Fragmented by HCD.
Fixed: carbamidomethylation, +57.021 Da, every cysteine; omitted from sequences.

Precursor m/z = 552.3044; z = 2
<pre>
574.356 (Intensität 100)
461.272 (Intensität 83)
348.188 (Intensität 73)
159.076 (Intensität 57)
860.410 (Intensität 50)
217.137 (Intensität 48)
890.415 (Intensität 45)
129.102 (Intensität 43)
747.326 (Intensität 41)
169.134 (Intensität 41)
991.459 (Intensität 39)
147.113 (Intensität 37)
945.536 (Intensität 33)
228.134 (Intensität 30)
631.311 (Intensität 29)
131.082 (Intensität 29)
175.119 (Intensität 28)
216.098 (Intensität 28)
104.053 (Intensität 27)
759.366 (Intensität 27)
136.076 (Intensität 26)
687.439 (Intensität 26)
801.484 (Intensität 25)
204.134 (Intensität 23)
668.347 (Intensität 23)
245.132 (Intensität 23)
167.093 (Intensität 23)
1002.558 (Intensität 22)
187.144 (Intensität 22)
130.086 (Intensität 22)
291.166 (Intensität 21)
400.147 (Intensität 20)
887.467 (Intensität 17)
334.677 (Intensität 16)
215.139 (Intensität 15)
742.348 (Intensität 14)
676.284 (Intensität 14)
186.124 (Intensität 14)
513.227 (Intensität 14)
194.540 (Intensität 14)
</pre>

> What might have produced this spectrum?
TGGSNIILGSGK
Probability correct: 0.99
Runners-up: nothing close

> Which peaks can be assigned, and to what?
m/z 574.356: y6
m/z 461.272: y5
m/z 348.188: y4
m/z 159.076: b2
m/z 129.102: y1-18
m/z 147.113: y1
m/z 945.536: y10
m/z 228.134: int. NI
m/z 131.082: a2
m/z 216.098: b3
m/z 687.439: y7
m/z 801.484: y8
m/z 204.134: y2
m/z 1002.558: y11
m/z 130.086: y1-17
m/z 291.166: y3
m/z 400.147: b5-17
m/z 186.124: y2-18
m/z 513.227: b6-17

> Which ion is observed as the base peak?
Peak at m/z 574.356, assigned y6: the last 6 residues (ILGSGK), charge 1+.